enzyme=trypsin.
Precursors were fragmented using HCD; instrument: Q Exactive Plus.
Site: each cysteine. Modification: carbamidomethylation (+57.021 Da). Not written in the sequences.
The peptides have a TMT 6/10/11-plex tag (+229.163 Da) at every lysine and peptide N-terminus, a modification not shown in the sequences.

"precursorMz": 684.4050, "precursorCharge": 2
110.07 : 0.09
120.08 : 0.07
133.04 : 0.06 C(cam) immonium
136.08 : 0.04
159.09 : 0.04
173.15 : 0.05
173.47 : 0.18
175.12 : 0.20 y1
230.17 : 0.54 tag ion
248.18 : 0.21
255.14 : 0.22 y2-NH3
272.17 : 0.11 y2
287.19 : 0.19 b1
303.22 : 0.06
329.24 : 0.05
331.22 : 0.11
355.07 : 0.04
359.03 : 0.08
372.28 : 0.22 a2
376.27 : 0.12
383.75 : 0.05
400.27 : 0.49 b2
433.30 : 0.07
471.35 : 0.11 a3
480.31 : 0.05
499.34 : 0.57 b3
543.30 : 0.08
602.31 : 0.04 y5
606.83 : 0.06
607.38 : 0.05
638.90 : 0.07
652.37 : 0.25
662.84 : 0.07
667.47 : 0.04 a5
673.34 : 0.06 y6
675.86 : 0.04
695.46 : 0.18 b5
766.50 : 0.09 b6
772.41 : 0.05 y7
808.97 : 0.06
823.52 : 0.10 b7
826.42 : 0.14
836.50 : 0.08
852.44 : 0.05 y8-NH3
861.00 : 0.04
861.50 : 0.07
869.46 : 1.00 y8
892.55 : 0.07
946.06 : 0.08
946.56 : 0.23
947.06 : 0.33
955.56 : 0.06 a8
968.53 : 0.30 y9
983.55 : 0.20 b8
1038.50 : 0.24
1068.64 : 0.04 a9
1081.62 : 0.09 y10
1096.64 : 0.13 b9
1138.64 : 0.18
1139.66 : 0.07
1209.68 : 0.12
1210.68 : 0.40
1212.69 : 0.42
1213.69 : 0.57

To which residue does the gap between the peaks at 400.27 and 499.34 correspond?
Taking the difference yields 99.07, in agreement with valine (V), residue mass 99.07.

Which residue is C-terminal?
R, arginine.

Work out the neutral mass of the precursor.
The m/z less the proton mass (1.00728), all multiplied by 2, is 1366.795 Da.

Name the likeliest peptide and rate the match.
- GIVPVAGCLPR (near certain, 99%)